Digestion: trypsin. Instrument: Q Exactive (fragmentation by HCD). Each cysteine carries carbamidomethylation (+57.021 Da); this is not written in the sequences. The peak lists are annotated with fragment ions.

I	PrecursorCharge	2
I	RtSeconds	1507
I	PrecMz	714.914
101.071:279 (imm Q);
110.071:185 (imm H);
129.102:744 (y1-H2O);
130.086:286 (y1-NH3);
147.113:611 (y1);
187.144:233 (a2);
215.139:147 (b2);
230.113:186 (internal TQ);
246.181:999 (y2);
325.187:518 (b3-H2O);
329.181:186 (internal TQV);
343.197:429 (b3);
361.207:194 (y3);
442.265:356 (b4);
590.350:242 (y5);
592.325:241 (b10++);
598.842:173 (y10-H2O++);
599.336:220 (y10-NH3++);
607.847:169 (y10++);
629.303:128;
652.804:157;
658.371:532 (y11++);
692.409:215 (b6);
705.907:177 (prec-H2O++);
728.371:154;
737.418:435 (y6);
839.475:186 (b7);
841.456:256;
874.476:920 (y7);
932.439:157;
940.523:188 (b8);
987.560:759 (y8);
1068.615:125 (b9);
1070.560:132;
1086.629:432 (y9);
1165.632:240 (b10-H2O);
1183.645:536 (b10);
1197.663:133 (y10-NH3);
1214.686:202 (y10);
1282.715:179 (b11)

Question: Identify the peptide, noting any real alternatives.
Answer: ITQVLHFTKDVK
Conf.: high

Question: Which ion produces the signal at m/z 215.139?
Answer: m/z 215.139 = b2; the first 2 residues (IT), charge 1+.

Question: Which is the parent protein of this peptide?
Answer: Complement C4-A (C4A, P0C0L4), residues 1647 to 1658 (shared; other genes: 1).

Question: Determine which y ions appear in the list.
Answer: y1, y2, y3, y5, y6, y7, y8, y9, y10 and y11.

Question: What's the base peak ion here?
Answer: The peak at m/z 246.181 comes from y2, that is, the last 2 residues (VK), charge 1+.